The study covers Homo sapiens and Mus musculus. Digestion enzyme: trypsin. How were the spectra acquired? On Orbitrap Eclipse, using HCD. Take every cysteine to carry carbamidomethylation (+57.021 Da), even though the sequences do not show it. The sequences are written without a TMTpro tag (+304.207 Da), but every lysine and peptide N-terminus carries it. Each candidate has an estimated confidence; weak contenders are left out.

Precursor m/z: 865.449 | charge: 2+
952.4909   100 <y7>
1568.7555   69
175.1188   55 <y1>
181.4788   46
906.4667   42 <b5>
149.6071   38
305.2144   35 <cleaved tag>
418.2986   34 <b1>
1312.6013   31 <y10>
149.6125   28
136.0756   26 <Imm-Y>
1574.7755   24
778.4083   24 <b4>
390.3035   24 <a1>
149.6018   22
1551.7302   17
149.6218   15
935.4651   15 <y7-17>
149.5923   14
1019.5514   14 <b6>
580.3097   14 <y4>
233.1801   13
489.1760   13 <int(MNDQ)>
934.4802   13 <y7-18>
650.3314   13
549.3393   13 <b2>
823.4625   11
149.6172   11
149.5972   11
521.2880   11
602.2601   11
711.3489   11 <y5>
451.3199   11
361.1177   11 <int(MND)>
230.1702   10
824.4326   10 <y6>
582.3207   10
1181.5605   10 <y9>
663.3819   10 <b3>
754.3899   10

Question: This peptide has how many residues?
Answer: 11 residues in total.

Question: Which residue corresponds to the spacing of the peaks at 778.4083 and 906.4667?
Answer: Observed 128.0584, residue mass 128.0586, matched to glutamine (Q).

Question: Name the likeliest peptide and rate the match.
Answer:
#1 IMNDQLMYLER, 0.99

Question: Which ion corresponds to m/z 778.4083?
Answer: m/z 778.4083 is identified as b4, representing the first 4 residues (IMND), charge 1+.

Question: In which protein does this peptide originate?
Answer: Glutamate carboxypeptidase 2 (Folh1, O35409, Mus musculus), residues 665 to 675.

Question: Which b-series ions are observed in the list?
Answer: b1, b2, b3, b4, b5 and b6.